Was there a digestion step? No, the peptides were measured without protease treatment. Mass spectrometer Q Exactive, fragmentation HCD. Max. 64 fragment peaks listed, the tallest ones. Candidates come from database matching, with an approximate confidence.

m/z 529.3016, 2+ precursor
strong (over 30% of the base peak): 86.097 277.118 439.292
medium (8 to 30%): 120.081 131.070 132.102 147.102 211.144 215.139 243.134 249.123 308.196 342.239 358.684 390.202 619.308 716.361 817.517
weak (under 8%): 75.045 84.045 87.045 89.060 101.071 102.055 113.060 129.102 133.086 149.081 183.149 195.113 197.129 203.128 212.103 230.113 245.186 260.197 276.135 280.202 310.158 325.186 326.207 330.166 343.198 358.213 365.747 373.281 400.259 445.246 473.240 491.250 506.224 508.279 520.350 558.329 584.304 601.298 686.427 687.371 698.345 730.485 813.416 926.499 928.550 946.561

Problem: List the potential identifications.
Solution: FEITQPPLL
Estimated probability: 0.99
Close rivals: none

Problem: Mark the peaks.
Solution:
| m/z | ion |
|---|---|
| 84.045 | imm. E-H2O |
| 86.097 | imm. L/I |
| 101.071 | imm. Q |
| 102.055 | imm. E |
| 120.081 | imm. F |
| 132.102 | y1 |
| 183.149 | int(PL-CO) |
| 195.113 | int(PP) |
| 197.129 | int(IT-H2O) |
| 211.144 | int(PL) |
| 212.103 | int(TQ-H2O) |
| 215.139 | int(IT) |
| 230.113 | int(TQ) |
| 243.134 | int(EI) |
| 245.186 | y2 |
| 249.123 | a2 |
| 277.118 | b2 |
| 308.196 | int(PPL) |
| 325.186 | int(ITQ-H2O) |
| 342.239 | y3 |
| 343.198 | int(ITQ) |
| 390.202 | b3 |
| 439.292 | y4 |
| 473.240 | b4-H2O |
| 491.250 | b4 |
| 601.298 | b5-H2O |
| 619.308 | b5 |
| 698.345 | b6-H2O |
| 716.361 | b6 |
| 813.416 | b7 |
| 926.499 | b8 |